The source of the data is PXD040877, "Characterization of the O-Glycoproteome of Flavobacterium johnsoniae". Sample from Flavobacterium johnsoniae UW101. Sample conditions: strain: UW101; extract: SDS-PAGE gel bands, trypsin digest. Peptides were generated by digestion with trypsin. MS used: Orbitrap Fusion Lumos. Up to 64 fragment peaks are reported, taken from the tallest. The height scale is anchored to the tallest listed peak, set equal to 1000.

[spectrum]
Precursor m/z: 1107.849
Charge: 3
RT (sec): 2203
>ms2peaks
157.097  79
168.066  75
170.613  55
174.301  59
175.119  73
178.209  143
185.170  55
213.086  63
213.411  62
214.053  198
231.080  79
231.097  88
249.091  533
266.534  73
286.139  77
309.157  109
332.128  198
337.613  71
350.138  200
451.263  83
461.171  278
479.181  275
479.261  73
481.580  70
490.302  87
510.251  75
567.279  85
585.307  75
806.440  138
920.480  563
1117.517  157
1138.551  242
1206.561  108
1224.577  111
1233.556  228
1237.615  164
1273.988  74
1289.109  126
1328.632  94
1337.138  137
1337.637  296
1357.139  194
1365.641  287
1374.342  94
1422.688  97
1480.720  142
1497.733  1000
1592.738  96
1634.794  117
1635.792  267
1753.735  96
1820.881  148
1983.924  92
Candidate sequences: {"TM[Oxidation]TEIGPGATIYSYGEHPYVW[Dioxidation]NGTASTLTR": "90%"}
PTMs: oxidation on M2 and dioxidation on W21; Theoretical neutral mass: 3320.5296 Da; Matched intensity: 67%; Backbone bonds with an ion: 16 of 29; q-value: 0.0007; Source protein: Hypothetical lipoprotein (Fjoh_3180, A5FF18); Residues: 73-102; Measured neutral mass: 3320.525 Da; Residues the ladder does not order: T1-M2, P7-A9, T10-I11, Y12-S13, Y14-E16, P18-Y19, G23-S26, T27-T29
Peaks accounted for: 175.119 y1; 213.086 internal TE-H2O; 231.080 b2-H2O; 231.097 internal TE; 249.091 b2; 286.139 b3-CH4SO; 332.128 b3-H2O; 350.138 b3; 461.171 b4-H2O; 479.181 b4; 490.302 y4; 806.440 y8; 920.480 y9; 1117.517 y19++; 1138.551 y10; 1224.577 y21++; 1237.615 y11; 1328.632 y24-NH3++; 1337.138 y24++; 1337.637 y24++ M+1; 1357.139 y25-NH3++; 1365.641 y25++; 1480.720 y13-NH3; 1497.733 y13; 1634.794 y14; 1983.924 y17